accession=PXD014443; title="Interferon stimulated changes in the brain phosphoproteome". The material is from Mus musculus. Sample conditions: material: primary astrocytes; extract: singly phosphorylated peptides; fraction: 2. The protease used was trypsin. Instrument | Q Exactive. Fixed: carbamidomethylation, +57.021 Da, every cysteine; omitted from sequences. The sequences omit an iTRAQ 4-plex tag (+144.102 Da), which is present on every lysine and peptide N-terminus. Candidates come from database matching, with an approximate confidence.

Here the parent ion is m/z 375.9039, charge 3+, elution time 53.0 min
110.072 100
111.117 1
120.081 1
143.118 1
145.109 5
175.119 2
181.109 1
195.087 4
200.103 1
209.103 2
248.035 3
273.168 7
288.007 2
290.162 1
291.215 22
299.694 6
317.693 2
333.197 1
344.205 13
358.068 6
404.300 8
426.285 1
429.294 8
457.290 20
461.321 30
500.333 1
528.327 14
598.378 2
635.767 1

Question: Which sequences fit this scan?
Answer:
1. QALAHGLK - 0.99

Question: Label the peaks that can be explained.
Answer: 110.072 -> imm H | 145.109 -> intact tag | 181.109 -> internal AH-28 | 195.087 -> internal HG | 209.103 -> internal AH | 273.168 -> b(1) | 291.215 -> y(1) | 299.694 -> y(4)(2+) | 333.197 -> b(5)(2+) | 344.205 -> b(2) | 404.300 -> y(2) | 429.294 -> a(3) | 457.290 -> b(3) | 461.321 -> y(3) | 500.333 -> a(4) | 528.327 -> b(4) | 598.378 -> y(4)